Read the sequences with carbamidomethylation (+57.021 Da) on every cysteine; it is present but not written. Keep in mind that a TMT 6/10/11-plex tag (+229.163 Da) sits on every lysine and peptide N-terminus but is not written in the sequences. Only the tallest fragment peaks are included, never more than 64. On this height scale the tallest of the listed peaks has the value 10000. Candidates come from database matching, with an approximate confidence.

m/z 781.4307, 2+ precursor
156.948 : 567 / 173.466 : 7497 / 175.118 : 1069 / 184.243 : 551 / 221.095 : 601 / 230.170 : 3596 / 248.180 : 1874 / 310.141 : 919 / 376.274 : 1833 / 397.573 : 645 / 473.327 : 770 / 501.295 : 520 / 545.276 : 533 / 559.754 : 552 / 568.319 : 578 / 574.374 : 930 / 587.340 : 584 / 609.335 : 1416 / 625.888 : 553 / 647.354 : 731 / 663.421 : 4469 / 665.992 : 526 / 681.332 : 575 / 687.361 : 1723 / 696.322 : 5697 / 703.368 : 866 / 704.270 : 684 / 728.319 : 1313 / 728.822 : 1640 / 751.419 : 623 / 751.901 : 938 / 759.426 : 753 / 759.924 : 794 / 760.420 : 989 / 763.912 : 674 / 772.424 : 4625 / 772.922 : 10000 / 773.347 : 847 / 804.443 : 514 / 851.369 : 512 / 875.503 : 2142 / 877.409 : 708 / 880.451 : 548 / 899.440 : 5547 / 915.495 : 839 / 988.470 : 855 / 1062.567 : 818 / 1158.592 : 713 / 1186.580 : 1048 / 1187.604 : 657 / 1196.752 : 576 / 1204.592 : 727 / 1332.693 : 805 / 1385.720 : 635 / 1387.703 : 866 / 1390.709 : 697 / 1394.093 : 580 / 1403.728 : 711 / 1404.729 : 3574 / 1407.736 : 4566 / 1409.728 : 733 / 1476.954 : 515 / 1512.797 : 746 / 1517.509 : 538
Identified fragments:
376.27,y1
663.42,y4
875.50,y6
609.34,y9++
501.30,b2
687.36,b4
899.44,b6
1186.58,b9
1158.59,a9
772.42,precursor-H2O++
772.92,precursor-NH3++
230.17,tag ion
Sequence: DRGEPDSSLK, probability 90%
Mods: only the fixed ones
Formula: C60[13C]8H114N16[15N]2O23
Precursor error: -2.9 ppm
Matched intensity: 40%
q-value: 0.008
Protein match: Actin-related protein 3 (CTHT_0004610, G0RXX3)
Residues: 234-243
Neutral mass: 1560.847 Da
Order not shown by the fragments: G3-E4, P5-D6, S7-L9

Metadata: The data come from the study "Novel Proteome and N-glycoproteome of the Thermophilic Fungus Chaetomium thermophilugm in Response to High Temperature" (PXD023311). Source species: Thermochaetoides thermophila. Recorded for this sample: strain: CGMCC 3.17990; material: mycelium; medium: CCM medium; time: 3 days growth; temperature: 30, 50 and 55 °C mixed in one TMT set; fraction: 5. Protease for the digest: trypsin. Recorded with HCD fragmentation (instrument: Q Exactive Plus).